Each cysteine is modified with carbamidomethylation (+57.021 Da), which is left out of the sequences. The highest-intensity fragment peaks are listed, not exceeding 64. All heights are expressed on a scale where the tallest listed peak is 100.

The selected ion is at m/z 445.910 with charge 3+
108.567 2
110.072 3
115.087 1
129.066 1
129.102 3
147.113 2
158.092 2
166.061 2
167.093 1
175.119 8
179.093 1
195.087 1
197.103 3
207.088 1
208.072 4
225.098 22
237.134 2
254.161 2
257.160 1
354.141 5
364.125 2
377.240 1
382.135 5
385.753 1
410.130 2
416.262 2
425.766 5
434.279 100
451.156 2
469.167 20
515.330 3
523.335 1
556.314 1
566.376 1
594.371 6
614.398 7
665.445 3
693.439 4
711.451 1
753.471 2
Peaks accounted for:
- immonium H, 110.072
- y(1)-NH3+, 158.092
- y(1)+, 175.119
- a(2)+, 197.103
- b(2)-H2O+, 207.088
- b(2)+, 225.098
- internal PR, 254.161
- y(2)-NH3+, 257.160
- b(3)+, 354.141
- internal HED-H2O, 364.125
- y(7)-NH3++, 377.240
- internal HED, 382.135
- y(7)++, 385.753
- y(4)+, 416.262
- y(8)-NH3++, 425.766
- y(8)++, 434.279
- b(4)-H2O+, 451.156
- b(4)+, 469.167
- y(5)+, 515.330
- internal PRVVA, 523.335
- y(10)++, 556.314
- internal PRVVAA, 594.371
- y(6)+, 614.398
- y(7)-NH3+, 753.471
Plausible peptides:
1) SHEDPRVVAAVR (99%)
Elemental formula: C56H94N20O18
Calculated mass: 1334.7055 Da
Explained intensity: 86%
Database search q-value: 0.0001
Residues whose order the peaks leave open: S1-H2, A9-V11

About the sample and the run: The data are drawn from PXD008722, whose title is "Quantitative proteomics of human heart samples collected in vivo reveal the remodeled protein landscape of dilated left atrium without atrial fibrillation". Species: Homo sapiens. Experimental condition: material: right atrium biopsy; clinical group: mitral valve regurgitation; fraction: 8. The enzyme used for digestion was trypsin. Setup: Q Exactive, HCD.